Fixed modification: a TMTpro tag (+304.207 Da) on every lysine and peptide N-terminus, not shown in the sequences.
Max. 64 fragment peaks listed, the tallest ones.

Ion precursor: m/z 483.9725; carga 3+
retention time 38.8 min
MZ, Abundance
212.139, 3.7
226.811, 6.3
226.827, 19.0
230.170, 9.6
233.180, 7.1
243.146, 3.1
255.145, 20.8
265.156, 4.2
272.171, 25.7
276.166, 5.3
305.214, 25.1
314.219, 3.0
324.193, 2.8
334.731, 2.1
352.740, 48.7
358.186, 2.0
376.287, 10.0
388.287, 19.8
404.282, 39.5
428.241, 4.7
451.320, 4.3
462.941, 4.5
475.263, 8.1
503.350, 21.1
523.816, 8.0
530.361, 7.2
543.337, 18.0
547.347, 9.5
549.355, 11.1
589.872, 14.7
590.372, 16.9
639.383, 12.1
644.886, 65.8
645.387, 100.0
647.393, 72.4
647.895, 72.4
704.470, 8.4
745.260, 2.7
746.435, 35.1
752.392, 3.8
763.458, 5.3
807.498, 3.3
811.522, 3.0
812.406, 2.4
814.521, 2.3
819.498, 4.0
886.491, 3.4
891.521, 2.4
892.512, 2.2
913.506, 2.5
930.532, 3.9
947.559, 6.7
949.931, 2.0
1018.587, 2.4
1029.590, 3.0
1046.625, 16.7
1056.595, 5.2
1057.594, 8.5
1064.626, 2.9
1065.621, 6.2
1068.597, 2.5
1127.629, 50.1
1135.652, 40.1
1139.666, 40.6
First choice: VVQDKPR
Chance of being right: 99%
Mods: only the fixed ones
Monoisotopic mass: 1448.8960 Da
Error: -0.3 ppm
Intensity explained: 42%
Bonds covered: 5 of 6
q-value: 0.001
Source protein: RDD domain-containing protein (Bd1821, Q6MM26)
Protein positions: 136-142
Species: Bdellovibrio bacteriovorus
Precursor neutral mass: 1448.896 Da
Fragment matches:
| m/z | ion |
|---|---|
| 255.145 | y2-NH3 |
| 272.171 | y2 |
| 305.214 | tag ion |
| 352.740 | y3 2+ |
| 376.287 | a1 |
| 404.282 | b1 |
| 503.350 | b2 |
| 523.816 | y6 2+ |
| 589.872 | b5 2+ |
| 590.372 | b5 2+ iso1 |
| 645.387 | int. DKP |
| 704.470 | y3 |
| 746.435 | b4 |
| 819.498 | y4 |
| 930.532 | y5-NH3 |
| 947.559 | y5 |
| 1029.590 | y6-NH3 |
| 1046.625 | y6 |

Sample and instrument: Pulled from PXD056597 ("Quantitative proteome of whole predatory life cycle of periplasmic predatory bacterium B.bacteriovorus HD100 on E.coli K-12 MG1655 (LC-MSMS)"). Taxonomy: Bdellovibrio bacteriovorus HD100. The sample: strain: HD100 and K-12 MG1655; material: cell pellet; genotype: wild type; medium: Ca/HEPES buffer. Protease used: trypsin. Spectra were acquired on Orbitrap Fusion Lumos.